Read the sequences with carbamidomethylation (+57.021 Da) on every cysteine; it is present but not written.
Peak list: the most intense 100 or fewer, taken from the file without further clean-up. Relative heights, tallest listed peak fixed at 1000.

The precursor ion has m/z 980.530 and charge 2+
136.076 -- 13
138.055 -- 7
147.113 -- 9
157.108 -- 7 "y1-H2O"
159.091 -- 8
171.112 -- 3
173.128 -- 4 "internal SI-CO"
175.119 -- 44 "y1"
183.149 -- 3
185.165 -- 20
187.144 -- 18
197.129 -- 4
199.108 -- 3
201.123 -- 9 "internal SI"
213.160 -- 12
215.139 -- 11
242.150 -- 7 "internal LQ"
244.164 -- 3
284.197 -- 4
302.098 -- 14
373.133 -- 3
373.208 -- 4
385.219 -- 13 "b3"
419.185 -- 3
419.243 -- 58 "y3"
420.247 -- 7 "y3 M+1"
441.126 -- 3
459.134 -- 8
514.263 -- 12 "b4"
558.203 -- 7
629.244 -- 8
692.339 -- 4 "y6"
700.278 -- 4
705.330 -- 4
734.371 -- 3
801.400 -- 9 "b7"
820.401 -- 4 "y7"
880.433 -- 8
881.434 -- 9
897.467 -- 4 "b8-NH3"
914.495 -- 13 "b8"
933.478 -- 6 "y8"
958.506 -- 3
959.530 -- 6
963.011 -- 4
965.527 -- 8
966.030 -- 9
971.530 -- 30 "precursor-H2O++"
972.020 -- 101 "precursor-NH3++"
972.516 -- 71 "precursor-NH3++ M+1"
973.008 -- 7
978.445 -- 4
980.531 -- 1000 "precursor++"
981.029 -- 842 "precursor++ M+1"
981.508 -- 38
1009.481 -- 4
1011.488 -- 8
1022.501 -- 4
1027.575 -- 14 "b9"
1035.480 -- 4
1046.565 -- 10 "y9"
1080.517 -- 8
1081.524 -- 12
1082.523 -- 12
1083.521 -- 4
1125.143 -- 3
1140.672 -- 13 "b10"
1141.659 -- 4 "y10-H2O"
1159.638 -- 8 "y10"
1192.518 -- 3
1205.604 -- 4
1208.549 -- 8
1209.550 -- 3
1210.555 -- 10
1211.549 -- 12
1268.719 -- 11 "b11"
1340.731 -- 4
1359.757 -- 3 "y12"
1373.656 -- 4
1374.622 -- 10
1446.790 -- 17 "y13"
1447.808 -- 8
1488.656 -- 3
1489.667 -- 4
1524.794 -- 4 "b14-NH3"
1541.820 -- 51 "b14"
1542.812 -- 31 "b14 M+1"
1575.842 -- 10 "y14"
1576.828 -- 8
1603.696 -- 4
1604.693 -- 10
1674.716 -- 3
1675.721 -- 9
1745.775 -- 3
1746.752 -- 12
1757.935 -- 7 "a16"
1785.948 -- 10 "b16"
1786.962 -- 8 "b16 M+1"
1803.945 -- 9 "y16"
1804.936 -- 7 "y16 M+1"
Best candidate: RVEESSILLLQASDMLR
Reliability: 99%
Formula: C83H146N24O28S
Calculated mass: 1959.0459 Da
Explained intensity: 84%
Bonds covered: 11 of 16
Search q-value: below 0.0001
Organism: Dreissena polymorpha
Precursor neutral mass: 1959.045 Da

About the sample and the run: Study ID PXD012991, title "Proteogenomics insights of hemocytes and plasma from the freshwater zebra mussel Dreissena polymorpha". Source species: Dreissena polymorpha. Proteogenomic study of zebra mussel hemolymph combining RNA-seq-derived protein databases with shotgun proteomics to discover immune proteins in hemocytes and plasma. Four hemolymph-derived protein samples were analysed. The protease used was trypsin. Mass spectrometer used: Q Exactive.